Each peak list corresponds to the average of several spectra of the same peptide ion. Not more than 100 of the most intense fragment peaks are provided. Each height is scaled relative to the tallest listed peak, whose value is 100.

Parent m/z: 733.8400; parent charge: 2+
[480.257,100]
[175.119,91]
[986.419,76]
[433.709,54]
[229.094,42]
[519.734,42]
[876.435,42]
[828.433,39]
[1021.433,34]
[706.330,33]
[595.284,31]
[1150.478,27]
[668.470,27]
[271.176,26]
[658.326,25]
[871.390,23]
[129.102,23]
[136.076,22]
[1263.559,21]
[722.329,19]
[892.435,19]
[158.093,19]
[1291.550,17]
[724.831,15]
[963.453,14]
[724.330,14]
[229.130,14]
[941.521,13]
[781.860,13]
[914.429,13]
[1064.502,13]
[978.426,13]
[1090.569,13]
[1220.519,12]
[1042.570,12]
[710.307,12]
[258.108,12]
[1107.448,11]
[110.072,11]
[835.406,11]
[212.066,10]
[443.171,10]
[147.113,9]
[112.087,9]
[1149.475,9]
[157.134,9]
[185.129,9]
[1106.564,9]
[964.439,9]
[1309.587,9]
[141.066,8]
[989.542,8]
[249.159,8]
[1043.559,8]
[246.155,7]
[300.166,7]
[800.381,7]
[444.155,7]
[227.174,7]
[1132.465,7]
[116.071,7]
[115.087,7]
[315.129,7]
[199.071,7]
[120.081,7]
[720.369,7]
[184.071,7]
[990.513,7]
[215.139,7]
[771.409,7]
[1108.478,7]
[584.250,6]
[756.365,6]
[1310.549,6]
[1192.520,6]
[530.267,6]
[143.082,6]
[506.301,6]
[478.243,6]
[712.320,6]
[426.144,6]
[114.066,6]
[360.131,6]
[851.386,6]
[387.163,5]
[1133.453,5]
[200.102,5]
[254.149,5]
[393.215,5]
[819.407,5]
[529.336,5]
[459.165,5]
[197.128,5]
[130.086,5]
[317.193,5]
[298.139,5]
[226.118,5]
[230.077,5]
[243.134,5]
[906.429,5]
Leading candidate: NN(+0.98)M(+15.99)TIGIGAGQMSR
ID confidence: strong, 90%
Close rivals: NN(+0.98)MTIGIGAGQM(+15.99)SR [very weak, 5%]
Too few site-determining ions to place the modification firmly.
Modified residues: deamidation on N2 and oxidation on M3; Explained intensity: 18%; Bonds covered: 6 of 13; Protein's organism: Escherichia coli; Order not fixed by the main ion series: N1-N2, T4-I5, G8-S13
Fragment ions for the first candidate:
- imm R-17, 112.09
- y1-17, 158.09
- y1, 175.12
- b2-18, 212.07
- b2, 230.08
- y7, 706.33
- precursor-18^2+, 724.83
- y8, 819.41
- b9-18, 871.39
- y9, 876.44
- y11, 1090.57

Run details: Organism(s): Escherichia coli. Fragmentation type: HCD.